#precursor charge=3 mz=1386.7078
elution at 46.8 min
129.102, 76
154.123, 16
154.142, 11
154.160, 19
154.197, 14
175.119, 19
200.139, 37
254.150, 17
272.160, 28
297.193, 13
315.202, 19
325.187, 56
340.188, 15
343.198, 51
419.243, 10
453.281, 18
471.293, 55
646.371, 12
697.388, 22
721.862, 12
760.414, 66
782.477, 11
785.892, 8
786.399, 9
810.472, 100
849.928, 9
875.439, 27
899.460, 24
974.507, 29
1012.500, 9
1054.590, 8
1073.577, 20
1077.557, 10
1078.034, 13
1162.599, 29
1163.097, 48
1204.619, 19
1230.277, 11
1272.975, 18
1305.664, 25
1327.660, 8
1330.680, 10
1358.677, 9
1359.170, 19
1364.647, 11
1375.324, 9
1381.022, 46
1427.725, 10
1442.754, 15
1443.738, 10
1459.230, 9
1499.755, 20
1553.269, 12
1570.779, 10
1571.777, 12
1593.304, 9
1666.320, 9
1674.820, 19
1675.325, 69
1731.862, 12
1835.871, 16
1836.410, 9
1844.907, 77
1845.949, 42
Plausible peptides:
1. LGTAKPELPFSTTVNYDGLLQDVQAGHTMVVDNGGILMR (confidence 0.99)
PTMs: none | Molecular formula: C182H293N49O58S2 | Precursor error: +2.2 ppm | Matched intensity: 67% | Bond coverage: 21 of 38 | Organism: Akkermansia muciniphila
Labelled peaks:
b8	810.47
y31++ isotope	1675.33
y7	760.41
b4-H2O	325.19
b5	471.29
b4	343.20
y22++ isotope	1163.10
p-NH3+++	1381.02
int(AK)	200.14
y9	974.51
y22++	1162.60
b3	272.16
y8	875.44
y12	1305.66
y17++	899.46
b7	697.39
y14	1499.76
y10	1073.58
y11	1204.62
y1	175.12
y31++	1674.82
a4	315.20
b5-H2O	453.28
b3-H2O	254.15
int(PEL)	340.19
int(AKP)	297.19
y13++	721.86
y6	646.37
y15 isotope	1571.78
a8	782.48
y3	419.24
y15	1570.78
y16++	849.93
y15++ isotope	786.40
y31-NH3++	1666.32
y15++	785.89
b10	1054.59

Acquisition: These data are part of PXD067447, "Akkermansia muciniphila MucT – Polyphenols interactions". This one is from Akkermansia muciniphila ATCC BAA-835. Recorded for this sample: strain: MucT (ATCC BAA-835); material: cells; medium: basal medium; treatment: vehicle control; time: 21 h. The digestion used trypsin. The instrument was Orbitrap Exploris 480, and the fragmentation method was HCD.